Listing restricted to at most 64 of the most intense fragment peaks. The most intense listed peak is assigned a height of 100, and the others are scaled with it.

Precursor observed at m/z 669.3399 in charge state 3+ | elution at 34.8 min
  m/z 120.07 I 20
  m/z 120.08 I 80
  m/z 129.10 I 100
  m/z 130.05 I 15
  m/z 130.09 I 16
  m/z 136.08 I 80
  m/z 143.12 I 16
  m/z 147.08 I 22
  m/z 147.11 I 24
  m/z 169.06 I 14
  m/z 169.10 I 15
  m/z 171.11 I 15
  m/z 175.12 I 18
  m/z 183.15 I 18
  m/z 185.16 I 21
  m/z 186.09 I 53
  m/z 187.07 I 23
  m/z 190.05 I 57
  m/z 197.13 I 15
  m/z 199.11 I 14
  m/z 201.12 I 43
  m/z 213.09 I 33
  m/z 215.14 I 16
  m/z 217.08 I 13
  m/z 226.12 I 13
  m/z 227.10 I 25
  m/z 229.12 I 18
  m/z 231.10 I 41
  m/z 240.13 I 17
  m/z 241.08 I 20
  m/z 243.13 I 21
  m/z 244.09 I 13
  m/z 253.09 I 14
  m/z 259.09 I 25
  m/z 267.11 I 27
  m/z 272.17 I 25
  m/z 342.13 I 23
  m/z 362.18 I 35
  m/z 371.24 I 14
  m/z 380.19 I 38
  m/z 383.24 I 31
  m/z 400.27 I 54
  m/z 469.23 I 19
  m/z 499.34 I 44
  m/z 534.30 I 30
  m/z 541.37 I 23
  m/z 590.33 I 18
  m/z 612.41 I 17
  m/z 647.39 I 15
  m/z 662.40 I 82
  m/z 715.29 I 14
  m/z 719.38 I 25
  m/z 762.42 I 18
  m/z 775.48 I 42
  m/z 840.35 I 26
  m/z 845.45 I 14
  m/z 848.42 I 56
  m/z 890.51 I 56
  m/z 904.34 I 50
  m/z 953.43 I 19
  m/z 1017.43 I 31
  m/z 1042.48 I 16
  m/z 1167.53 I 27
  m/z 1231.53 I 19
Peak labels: {"147.11": "y1 +K", "400.27": "y3 +PR", "499.34": "y4 +V", "662.40": "y5 +Y", "775.48": "y6 +L", "890.51": "y7 +D", "190.05": "b1 +(ac)-M(ox)", "904.34": "b7", "1017.43": "b8 +L", "1231.53": "b10 +VD", "129.10": "y1-H2O", "130.09": "y1-NH3", "383.24": "y3-NH3", "840.35": "b7-CH4SO", "953.43": "b8-CH4SO", "1167.53": "b10-CH4SO", "136.08": "imm. Y"}
Suggested sequence: (ac)-M(ox)ENERGELVDLYVPRK (very high, 99%)
Calculated monoisotopic mass: 2004.9939 Da
Bond coverage: 9 of 15
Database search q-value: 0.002

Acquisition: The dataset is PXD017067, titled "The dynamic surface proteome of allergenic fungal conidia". Protein cleavage by trypsin. The instrument used was Q Exactive.